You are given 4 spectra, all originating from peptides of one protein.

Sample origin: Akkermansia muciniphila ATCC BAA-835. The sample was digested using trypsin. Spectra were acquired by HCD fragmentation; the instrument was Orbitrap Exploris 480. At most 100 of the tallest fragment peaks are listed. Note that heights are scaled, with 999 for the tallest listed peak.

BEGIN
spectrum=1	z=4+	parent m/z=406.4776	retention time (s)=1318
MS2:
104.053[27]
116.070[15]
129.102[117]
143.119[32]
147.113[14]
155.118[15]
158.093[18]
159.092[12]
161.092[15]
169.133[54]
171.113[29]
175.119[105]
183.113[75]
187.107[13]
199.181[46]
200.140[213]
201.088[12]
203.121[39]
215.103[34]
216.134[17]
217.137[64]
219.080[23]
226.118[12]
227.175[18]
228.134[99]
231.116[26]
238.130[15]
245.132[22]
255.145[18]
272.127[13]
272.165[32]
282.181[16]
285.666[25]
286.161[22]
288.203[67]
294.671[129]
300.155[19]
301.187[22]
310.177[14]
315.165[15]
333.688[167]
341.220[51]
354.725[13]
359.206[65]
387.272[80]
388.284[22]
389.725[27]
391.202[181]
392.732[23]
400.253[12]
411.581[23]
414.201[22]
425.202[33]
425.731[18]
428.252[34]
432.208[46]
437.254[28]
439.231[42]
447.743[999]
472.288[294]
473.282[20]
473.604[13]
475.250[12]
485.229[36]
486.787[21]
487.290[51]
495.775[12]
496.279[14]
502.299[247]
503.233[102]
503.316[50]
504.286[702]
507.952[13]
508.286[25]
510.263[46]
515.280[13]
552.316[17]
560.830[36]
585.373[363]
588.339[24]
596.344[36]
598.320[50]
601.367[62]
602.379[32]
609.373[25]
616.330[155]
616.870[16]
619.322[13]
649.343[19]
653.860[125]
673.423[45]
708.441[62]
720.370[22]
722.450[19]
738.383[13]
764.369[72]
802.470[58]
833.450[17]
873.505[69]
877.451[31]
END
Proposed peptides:
1. TSKDALILDRYATR - 0.99
Fragment annotation:
* 175.12 = y1+
* 510.26 = y4+
* 333.69 = y5++
* 391.20 = y6++
* 447.74 = y7++
* 504.29 = y8++
* 560.83 = y9++
* 596.34 = y10++
* 653.86 = y11++
* 507.95 = y13+++
* 159.09 = b3++
* 432.21 = b4+
* 616.33 = b6+
* 158.09 = y1-NH3+
* 649.34 = y5-NH3+
* 764.37 = y6-NH3+
* 877.45 = y7-NH3+
* 439.23 = y7-NH3++
* 495.78 = y8-NH3++
* 552.32 = y9-NH3++
* 300.16 = b3-NH3+
* 414.20 = b4-H2O+
* 598.32 = b6-H2O+
* 161.09 = a2+
* 588.34 = a6+
* 199.18 = internal-LI-CO
* 216.13 = internal-SK
* 227.18 = internal-LI
* 315.17 = internal-KDA
* 428.25 = internal-KDAL
* 496.28 = y8-NH3++ isotope
Probably co-isolated: IMVAEAVDLKK (3+, m/z 406.24): y1+ 147.11, b2+ 245.13, y4+ 503.32, y6+ 673.42, y7+ 802.47, y8+ 873.51

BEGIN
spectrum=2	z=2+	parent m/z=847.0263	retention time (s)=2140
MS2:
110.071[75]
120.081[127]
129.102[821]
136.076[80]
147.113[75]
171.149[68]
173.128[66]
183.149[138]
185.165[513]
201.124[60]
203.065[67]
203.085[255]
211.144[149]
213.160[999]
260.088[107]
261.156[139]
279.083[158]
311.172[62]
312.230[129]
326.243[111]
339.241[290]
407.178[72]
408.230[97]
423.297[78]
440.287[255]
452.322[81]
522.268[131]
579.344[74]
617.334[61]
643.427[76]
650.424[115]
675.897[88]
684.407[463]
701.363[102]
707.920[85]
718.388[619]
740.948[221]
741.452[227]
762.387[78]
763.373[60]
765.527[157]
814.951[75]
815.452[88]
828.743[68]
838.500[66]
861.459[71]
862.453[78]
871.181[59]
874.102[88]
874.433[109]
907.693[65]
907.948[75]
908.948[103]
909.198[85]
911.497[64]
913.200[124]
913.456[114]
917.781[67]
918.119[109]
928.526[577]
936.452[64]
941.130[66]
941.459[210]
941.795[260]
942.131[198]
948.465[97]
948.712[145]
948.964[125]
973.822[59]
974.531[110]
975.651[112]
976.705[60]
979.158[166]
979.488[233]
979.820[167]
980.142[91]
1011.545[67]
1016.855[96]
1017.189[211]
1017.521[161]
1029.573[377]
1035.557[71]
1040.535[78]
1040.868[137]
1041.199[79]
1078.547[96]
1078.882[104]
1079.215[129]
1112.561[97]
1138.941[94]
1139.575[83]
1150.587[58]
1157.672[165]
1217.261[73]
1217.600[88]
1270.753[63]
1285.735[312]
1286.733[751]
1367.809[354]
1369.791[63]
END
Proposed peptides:
1. LVLPLKTPIPVNFNK - 0.99
Fragment annotation:
* 147.11 = y1+
* 261.16 = y2+
* 408.23 = y3+
* 522.27 = y4+
* 718.39 = y6+
* 928.53 = y8+
* 1029.57 = y9+
* 1157.67 = y10+
* 579.34 = y10++
* 1270.75 = y11+
* 1367.81 = y12+
* 684.41 = y12++
* 740.95 = y13++
* 213.16 = b2+
* 326.24 = b3+
* 423.30 = b4+
* 765.53 = b7+
* 975.65 = b9+
* 129.10 = y1-H2O+
* 701.36 = y6-NH3+
* 911.50 = y8-NH3+
* 675.90 = y12-NH3++
* 185.17 = a2+
* 311.17 = internal-PVN
* 339.24 = internal-PLK
* 440.29 = internal-PLKT
* 452.32 = internal-LPLK
* 650.42 = internal-PLKTPI
* 120.08 = immonium F
* 741.45 = y13++ isotope

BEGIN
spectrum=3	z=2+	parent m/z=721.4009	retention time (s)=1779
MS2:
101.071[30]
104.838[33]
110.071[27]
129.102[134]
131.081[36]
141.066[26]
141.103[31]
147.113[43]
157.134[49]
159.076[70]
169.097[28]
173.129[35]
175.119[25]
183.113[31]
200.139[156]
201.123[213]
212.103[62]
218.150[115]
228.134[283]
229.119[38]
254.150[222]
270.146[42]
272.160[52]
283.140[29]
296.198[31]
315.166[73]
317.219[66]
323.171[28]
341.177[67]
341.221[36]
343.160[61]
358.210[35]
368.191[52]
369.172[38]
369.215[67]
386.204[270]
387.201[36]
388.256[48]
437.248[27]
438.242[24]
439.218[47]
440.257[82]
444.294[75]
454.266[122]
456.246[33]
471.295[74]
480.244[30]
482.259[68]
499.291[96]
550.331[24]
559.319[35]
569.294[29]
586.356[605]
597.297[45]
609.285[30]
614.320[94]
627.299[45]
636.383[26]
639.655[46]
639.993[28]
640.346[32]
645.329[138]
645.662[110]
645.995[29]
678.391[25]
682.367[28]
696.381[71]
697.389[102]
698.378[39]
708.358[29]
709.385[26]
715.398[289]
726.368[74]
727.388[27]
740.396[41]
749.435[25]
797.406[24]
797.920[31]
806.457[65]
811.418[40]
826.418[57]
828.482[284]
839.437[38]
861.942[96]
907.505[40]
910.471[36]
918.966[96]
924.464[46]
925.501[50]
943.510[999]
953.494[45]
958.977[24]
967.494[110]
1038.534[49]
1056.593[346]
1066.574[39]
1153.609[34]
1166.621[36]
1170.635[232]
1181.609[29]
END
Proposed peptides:
1. ASLNIDLEPTAVAK - 0.99
Fragment annotation:
* 147.11 = y1+
* 218.15 = y2+
* 317.22 = y3+
* 388.26 = y4+
* 586.36 = y6+
* 715.40 = y7+
* 828.48 = y8+
* 943.51 = y9+
* 1056.59 = y10+
* 1170.64 = y11+
* 159.08 = b2+
* 272.16 = b3+
* 386.20 = b4+
* 499.29 = b5+
* 614.32 = b6+
* 953.49 = b9+
* 129.10 = y1-H2O+
* 200.14 = y2-H2O+
* 201.12 = y2-NH3+
* 471.30 = y5-H2O+
* 697.39 = y7-H2O+
* 698.38 = y7-NH3+
* 925.50 = y9-H2O+
* 1153.61 = y11-NH3+
* 141.07 = b2-H2O+
* 254.15 = b3-H2O+
* 368.19 = b4-H2O+
* 482.26 = b5-NH3+
* 709.39 = b7-H2O+
* 131.08 = a2+
* 358.21 = a4+
* 228.13 = internal-LN
* 270.15 = internal-PTA
* 315.17 = internal-SLN
* 341.22 = internal-LNI
* 343.16 = internal-NID
* 369.22 = internal-PTAV
* 456.25 = internal-LNID
Probably co-isolated: DIPNAGDEALKNLDHDGVIR (3+, m/z 721.37): y1+ 175.12, b2+ 229.12, y4+ 444.29, y5+ 559.32, y6+ 696.38, y9+ 1038.53, y10+ 1166.62

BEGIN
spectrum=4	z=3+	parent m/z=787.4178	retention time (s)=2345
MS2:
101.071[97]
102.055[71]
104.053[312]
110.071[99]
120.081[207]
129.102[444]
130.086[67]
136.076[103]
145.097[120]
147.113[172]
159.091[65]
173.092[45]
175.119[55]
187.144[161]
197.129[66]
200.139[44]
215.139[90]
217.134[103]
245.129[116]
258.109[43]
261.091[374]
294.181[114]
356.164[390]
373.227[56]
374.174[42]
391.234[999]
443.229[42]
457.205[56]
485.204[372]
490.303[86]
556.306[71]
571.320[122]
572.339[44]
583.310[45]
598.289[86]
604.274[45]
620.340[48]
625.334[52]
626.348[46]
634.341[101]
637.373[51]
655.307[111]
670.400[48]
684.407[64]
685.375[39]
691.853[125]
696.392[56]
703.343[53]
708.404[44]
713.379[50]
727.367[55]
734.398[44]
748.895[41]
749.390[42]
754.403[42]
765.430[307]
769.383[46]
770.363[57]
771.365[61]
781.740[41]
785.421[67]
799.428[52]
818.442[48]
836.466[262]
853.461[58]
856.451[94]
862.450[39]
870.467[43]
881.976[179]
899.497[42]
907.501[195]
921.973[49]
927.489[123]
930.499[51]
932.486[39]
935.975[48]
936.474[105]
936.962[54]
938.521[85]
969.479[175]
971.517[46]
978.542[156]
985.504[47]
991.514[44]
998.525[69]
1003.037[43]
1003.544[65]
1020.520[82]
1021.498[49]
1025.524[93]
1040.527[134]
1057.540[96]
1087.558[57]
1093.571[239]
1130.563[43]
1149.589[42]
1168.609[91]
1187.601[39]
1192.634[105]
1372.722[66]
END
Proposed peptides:
1. (-17.03)-QIMELGAKDAKVDAAAGAFVPFK - 0.99
Fragment annotation:
* 147.11 = y1+
* 294.18 = y2+
* 391.23 = y3+
* 490.30 = y4+
* 637.37 = y5+
* 708.40 = y6+
* 765.43 = y7+
* 836.47 = y8+
* 907.50 = y9+
* 978.54 = y10+
* 1093.57 = y11+
* 1192.63 = y12+
* 696.39 = y14++
* 853.46 = y17++
* 881.98 = y18++
* 938.52 = y19++
* 1003.04 = y20++
* 356.16 = b3+
* 485.20 = b4+
* 598.29 = b5+
* 655.31 = b6+
* 969.48 = b9+
* 1168.61 = b11+
* 634.34 = b12++
* 691.85 = b13++
* 727.37 = b14++
* 862.45 = b18++
* 935.98 = b19++
* 985.50 = b20++
* 129.10 = y1-H2O+
* 130.09 = y1-NH3+
* 620.34 = y5-NH3+
* 625.33 = b12-H2O++
* 1025.52 = b21-NH3++
* 197.13 = a2+
* 781.74 = precursor-NH3+++
* 200.14 = internal-AK
* 217.13 = internal-PF-CO
* 245.13 = internal-PF
* 258.11 = internal-DAA
* 261.09 = internal-ME
* 374.17 = internal-IME
* 101.07 = immonium Q
* 102.06 = immonium E
* 104.05 = immonium M
* 120.08 = immonium F
* 936.47 = b19++ isotope
* 1003.54 = y20++ isotope

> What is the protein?
Cell division protein FtsA (Amuc_1101, B2UR42).

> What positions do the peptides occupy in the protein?
TSKDALILDRYATR (7-20), ASLNIDLEPTAVAK (335-348), QIMELGAKDAKVDAAAGAFVPFK (557-579), LVLPLKTPIPVNFNK (580-594).

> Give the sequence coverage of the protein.
66 of its 594 residues (11%).